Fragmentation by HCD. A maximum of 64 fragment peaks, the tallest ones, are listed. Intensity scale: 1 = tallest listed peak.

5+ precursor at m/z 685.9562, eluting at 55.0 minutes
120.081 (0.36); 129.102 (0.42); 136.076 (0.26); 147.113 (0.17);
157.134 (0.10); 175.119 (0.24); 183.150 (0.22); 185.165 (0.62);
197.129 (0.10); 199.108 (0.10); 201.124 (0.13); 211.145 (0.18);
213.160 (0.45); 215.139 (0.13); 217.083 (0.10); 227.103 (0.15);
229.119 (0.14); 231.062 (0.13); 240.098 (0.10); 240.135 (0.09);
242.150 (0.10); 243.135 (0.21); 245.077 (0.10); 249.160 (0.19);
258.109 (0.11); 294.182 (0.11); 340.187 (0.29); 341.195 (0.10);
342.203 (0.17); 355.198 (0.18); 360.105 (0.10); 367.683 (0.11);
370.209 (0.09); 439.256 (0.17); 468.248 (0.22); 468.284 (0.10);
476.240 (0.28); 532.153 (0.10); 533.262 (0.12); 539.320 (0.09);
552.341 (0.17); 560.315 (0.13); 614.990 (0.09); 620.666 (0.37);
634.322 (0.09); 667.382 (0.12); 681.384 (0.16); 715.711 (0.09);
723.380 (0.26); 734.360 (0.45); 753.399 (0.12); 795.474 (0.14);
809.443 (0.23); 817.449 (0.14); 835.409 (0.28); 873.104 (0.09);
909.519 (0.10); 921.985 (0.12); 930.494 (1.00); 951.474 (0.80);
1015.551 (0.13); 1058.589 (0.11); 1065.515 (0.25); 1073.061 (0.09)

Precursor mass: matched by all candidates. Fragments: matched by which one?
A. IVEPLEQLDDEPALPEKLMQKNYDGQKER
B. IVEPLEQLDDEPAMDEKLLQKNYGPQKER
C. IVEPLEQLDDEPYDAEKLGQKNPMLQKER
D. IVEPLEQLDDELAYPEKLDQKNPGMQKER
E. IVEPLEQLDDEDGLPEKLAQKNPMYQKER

Candidate E. A count of matched b and y ions gives 13 for A, 12 for B, 13 for C, 12 for D and 22 for E.

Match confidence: very strong, 99%
Annotated peaks:
- 175.119: y1
- 560.315: y4
- 723.380: y5
- 951.474: y7
- 476.240: y7^2
- 1065.515: y8
- 533.262: y8^2
- 753.399: y12^2
- 817.449: y13^2
- 930.494: y15^2
- 620.666: y15^3
- 1015.551: y17^2
- 1073.061: y18^2
- 715.711: y18^3
- 835.409: y21^3
- 873.104: y22^3
- 213.160: b2
- 342.203: b3
- 439.256: b4
- 552.341: b5
- 681.384: b6
- 809.443: b7
- 921.985: y15-NH3^2
- 185.165: a2
- 183.150: internal-PL-CO
- 199.108: internal-EP-CO
- 201.124: internal-VE-CO
- 211.145: internal-PL
- 215.139: internal-LE-CO
- 217.083: internal-DE-CO
- 227.103: internal-EP
- 229.119: internal-VE
- 231.062: internal-DD
- 240.098: internal-EQ-H2O
- 242.150: internal-QL
- 243.135: internal-LE
- 245.077: internal-DE
- 258.109: internal-EQ
- 340.187: internal-EPL
- 355.198: internal-PEK
- 360.105: internal-DDE
- 468.248: internal-PLEQ
- 468.284: internal-LPEK
- 539.320: internal-PEKLA
- 667.382: internal-PEKLAQ
- 136.076: immonium Y